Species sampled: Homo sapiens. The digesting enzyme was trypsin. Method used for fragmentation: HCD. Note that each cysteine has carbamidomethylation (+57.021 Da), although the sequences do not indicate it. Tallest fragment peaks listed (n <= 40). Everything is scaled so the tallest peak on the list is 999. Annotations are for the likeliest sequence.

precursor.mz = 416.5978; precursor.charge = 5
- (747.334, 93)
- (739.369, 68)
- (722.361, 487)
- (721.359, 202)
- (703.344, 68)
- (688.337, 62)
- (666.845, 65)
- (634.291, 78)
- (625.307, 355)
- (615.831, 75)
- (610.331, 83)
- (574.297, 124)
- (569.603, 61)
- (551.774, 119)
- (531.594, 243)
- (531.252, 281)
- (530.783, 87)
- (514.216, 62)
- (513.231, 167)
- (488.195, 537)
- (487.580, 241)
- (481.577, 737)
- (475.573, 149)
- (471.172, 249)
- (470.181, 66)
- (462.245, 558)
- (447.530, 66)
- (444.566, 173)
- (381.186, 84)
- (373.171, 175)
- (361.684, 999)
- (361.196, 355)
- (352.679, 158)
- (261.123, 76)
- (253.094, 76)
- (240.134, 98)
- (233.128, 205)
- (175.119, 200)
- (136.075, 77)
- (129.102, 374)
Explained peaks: 175.119 y1; 361.196 y2; 462.245 y3; 625.307 y4; 722.361 y5; 361.684 y5++; 551.774 y8++; 444.566 y10+++; 487.580 y11+++; 569.603 y13+++; 373.171 b3; 488.195 b4; 352.679 y5-H2O++; 240.134 b2-H2O; 471.172 b4-NH3; 233.128 int PY-CO; 253.094 int DH; 261.123 int PY; 381.186 int KDH; 136.075 immonium Y
Candidate sequences:
1) KEDDMETKKDHPYTWR 0.99
Molecular formula: C90H135N25O30S
Precursor mass error: -0.1 ppm
Intensity explained: 63%
Bonds covered: 10 of 15
Measured neutral mass: 2077.953 Da
Order not fixed by the main ion series: K1-D3, T7-K8, K9-H11